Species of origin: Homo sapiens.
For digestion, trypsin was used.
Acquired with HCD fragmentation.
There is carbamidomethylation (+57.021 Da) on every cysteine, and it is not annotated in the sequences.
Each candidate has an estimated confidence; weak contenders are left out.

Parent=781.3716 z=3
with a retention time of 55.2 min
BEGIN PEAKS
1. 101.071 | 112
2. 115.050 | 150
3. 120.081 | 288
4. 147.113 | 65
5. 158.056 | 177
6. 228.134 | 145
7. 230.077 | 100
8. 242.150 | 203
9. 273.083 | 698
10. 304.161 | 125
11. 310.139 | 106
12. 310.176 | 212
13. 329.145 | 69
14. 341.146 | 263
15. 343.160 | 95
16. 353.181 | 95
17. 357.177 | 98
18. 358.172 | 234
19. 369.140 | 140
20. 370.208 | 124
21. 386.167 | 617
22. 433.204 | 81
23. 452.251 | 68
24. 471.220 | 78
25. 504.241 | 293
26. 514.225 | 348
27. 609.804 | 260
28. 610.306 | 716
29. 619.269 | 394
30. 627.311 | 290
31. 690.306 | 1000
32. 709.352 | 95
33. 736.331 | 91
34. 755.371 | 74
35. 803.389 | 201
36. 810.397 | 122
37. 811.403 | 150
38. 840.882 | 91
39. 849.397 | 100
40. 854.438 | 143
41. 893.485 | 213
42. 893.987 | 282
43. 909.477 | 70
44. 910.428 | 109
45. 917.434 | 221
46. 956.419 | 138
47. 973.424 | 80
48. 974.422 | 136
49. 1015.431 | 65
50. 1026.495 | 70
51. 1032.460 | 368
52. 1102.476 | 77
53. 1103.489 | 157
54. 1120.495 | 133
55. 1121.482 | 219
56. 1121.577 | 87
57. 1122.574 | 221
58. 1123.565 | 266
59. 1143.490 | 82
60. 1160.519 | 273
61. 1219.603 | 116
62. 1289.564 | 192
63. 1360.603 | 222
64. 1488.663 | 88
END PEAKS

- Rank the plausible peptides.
  [Carbamyl]-NDLQLQVQAEQDNLADAEER 99%

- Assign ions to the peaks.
  101.071 [immonium Q], 158.056 [b1], 228.134 [internal-QV], 230.077 [internal-DN], 242.150 [internal-LQ], 273.083 [b2], 304.161 [y2], 310.139 [y5²⁺], 329.145 [internal-QAE], 343.160 [internal-DNL], 357.177 [internal-DLQ], 358.172 [a3], 369.140 [b3-NH3], 370.208 [internal-QLQ], 386.167 [b3], 433.204 [y3], 471.220 [internal-QDNL], 504.241 [y4], 514.225 [b4], 619.269 [y5], 627.311 [b5], 690.306 [y6], 755.371 [b6], 803.389 [y7], 849.397 [y15-H2O²⁺], 854.438 [b7], 917.434 [y8], 1015.431 [y9-NH3], 1026.495 [y18-H2O²⁺], 1032.460 [y9], 1143.490 [y10-NH3], 1160.519 [y10], 1289.564 [y11], 1360.603 [y12], 1488.663 [y13]

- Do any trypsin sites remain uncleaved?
  None were missed.

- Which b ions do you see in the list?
  b1, b2, b3, b4, b5, b6 and b7.

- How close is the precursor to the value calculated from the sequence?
  Calculation gives m/z 781.3667, hence an error of +6.3 ppm.

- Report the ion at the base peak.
  What appears at m/z 690.306 is y6, namely the last 6 residues (ADAEER), charge 1+.